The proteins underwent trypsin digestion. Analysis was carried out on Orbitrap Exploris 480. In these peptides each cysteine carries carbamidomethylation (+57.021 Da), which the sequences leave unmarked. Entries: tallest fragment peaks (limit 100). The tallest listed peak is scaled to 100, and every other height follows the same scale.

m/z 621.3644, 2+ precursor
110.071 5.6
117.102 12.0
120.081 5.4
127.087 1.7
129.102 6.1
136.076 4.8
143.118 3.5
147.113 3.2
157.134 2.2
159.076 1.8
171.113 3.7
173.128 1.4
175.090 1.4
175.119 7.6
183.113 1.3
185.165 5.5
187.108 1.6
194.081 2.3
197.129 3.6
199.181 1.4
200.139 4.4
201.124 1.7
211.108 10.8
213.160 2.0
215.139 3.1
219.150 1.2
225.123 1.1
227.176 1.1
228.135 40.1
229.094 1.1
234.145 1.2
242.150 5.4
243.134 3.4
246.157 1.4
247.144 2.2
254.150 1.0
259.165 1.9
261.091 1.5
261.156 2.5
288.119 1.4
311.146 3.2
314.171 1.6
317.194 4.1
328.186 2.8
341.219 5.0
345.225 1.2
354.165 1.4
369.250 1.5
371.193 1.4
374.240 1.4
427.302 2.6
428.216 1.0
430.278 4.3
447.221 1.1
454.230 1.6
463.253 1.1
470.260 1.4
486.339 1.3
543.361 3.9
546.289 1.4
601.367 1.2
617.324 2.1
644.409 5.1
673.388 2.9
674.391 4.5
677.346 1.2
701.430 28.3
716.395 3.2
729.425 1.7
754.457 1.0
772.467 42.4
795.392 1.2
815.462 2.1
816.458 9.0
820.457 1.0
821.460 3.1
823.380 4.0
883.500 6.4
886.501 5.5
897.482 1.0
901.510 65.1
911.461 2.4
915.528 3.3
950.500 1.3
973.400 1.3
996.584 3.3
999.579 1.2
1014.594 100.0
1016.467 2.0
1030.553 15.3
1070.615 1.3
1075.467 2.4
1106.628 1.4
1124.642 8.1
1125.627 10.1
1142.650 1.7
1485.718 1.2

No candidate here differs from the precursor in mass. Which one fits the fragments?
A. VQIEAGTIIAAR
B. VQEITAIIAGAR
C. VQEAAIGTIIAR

Best fit: A
Matches (b and y ions) = 14 for A, 8 for B and 8 for C.

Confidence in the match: near certain
Interpreted peaks:
1014.594 → y10
901.510 → y9
772.467 → y8
228.135 → b2
701.430 → y7
211.108 → b2-NH3
1125.627 → y11-NH3
1124.642 → y11-H2O
175.119 → y1
883.500 → y9-H2O
242.150 → internal QI
644.409 → y6
341.219 → b3
200.139 → a2
430.278 → y4
317.194 → y3
543.361 → y5
197.129 → internal TI-H2O
243.134 → internal IE
215.139 → internal TI
159.076 → internal GT
1142.650 → y11
314.171 → internal IEA
369.250 → internal IIAA
199.181 → internal II-CO
470.260 → b4
371.193 → internal QIE
246.157 → y2
225.123 → internal IE-H2O
227.176 → internal II
754.457 → y8-H2O